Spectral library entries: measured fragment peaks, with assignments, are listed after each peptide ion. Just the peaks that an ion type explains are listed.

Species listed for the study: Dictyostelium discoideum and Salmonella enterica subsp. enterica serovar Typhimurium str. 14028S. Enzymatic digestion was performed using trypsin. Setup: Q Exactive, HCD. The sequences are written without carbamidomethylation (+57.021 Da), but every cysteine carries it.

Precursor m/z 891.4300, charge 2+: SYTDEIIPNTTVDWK
[129.102,3] "y(1)-H2O"
[136.075,13] "immonium Y"
[147.113,6] "y(1)"
[159.091,8] "immonium W"
[212.102,3] "int(PN)"
[215.138,3] "int(EI-CO)"
[216.097,3] "int(NT)"
[217.080,10] "int(TD)"
[223.107,24] "a(2)"
[243.133,4] "int(EI)"
[245.076,10] "int(DE)"
[251.101,18] "b(2)"
[265.114,2] "int(YT)"
[333.190,11] "y(2)"
[334.136,2] "b(3)-H2O"
[346.124,14] "int(TDE)"
[352.149,4] "b(3)"
[358.158,3] "int(DEI)"
[414.194,3] "int(PNTT)"
[448.215,8] "y(3)"
[449.165,8] "b(4)-H2O"
[459.205,9] "int(TDEI)"
[467.172,4] "b(4)"
[547.286,2] "y(4)"
[568.217,2] "a(5)"
[578.208,20] "b(5)-H2O"
[596.214,14] "b(5)"
[628.291,24] "int(PNTTVD)"
[648.332,3] "y(5)"
[681.304,4] "a(6)"
[691.288,13] "b(6)-H2O"
[709.294,10] "b(6)"
[749.378,3] "y(6)"
[804.379,3] "b(7)-H2O"
[942.456,4] "y(8)-H2O"
[960.473,100] "y(8)"
[1073.554,31] "y(9)"
[1186.624,13] "y(10)"
Chance of being right: 99%

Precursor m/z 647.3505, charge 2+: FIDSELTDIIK
[120.081,94] "immonium F"
[129.102,7] "y(1)-H2O"
[130.086,3] "y(1)-NH3"
[147.112,10] "y(1)"
[201.122,6] "int(ID-CO)"
[215.138,2] "int(LT)"
[229.117,2] "int(ID)"
[233.164,100] "a(2)"
[243.131,2] "int(EL)"
[260.196,9] "y(2)"
[261.159,18] "b(2)"
[312.154,1] "int(SEL-H2O)"
[314.097,3] "int(DSE-H2O)"
[330.165,8] "int(SEL)"
[332.108,7] "int(DSE)"
[373.279,6] "y(3)"
[376.185,6] "b(3)"
[443.249,2] "int(LTDI)"
[445.187,6] "int(IDSE)"
[459.203,1] "int(ELTD)"
[488.303,8] "y(4)"
[589.353,13] "y(5)"
[702.437,12] "y(6)"
[918.510,10] "y(8)"
[1033.537,52] "y(9)"
Chance of being right: 99%

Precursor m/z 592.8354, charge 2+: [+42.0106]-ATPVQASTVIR
[101.071,12] "immonium Q"
[158.092,4] "y(1)-NH3"
[169.133,60] "int(PV-CO)"
[175.118,32] "y(1)"
[197.128,35] "int(PV)"
[215.103,8] "b(2)"
[228.134,5] "int(VQ)"
[271.176,7] "y(2)-NH3"
[288.203,9] "y(2)"
[294.144,25] "b(3)-H2O"
[312.156,5] "b(3)"
[325.186,24] "int(PVQ)"
[378.722,9] "y(7)-H2O²⁺"
[393.213,5] "b(4)-H2O"
[477.273,5] "y(9)-NH3²⁺"
[485.786,38] "y(9)²⁺"
[488.315,7] "y(4)"
[521.272,6] "b(5)-H2O"
[536.310,9] "y(10)²⁺"
[575.352,32] "y(5)"
[583.826,6] "prec-H2O²⁺"
[646.385,56] "y(6)"
[756.433,7] "y(7)-H2O"
[757.417,13] "y(7)-NH3"
[774.444,100] "y(7)"
[873.512,31] "y(8)"
[970.564,43] "y(9)"
Chance of being right: 99%